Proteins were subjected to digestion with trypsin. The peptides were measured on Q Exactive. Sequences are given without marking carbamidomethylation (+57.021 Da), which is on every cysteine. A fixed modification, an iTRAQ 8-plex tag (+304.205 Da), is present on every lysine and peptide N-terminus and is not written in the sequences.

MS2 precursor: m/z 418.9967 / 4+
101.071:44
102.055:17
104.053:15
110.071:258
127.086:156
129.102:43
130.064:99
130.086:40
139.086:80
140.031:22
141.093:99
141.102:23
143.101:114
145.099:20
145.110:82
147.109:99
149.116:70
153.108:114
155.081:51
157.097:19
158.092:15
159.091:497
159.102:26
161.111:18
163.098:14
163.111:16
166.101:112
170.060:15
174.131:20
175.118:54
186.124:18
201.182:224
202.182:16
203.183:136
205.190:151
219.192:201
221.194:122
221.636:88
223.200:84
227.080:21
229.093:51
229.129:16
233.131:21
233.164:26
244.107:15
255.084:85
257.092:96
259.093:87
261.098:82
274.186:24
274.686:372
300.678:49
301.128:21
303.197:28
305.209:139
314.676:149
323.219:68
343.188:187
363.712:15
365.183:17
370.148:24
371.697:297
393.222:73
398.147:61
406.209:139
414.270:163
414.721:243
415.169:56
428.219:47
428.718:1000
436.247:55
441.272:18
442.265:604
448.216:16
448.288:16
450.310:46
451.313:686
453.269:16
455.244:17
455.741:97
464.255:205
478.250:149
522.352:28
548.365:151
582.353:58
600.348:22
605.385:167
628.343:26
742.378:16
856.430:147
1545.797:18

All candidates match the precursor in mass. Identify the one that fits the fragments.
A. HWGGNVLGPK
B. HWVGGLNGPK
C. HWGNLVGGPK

Candidate A.

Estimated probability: 0.99
Labelled peaks: b5^2+ at 428.718 | y1 at 451.313 | b1 at 442.265 | imm W at 159.091 | y2^2+ at 274.686 | b4^2+ at 371.697 | imm H at 110.071 | b3^2+ at 343.188 | y3 at 605.385 | a1 at 414.270 | int GP-CO at 127.086 | y2 at 548.365 | b6^2+ at 478.250 | b2^2+ at 314.676 | b5 at 856.430 | tag ion at 305.209 | b1^2+ at 221.636 | int WGGN at 415.169 | int GP at 155.081 | y3^2+ at 303.197 | b2 at 628.343 | a2 at 600.348 | int WGG at 301.128 | b4 at 742.378 | int WG at 244.107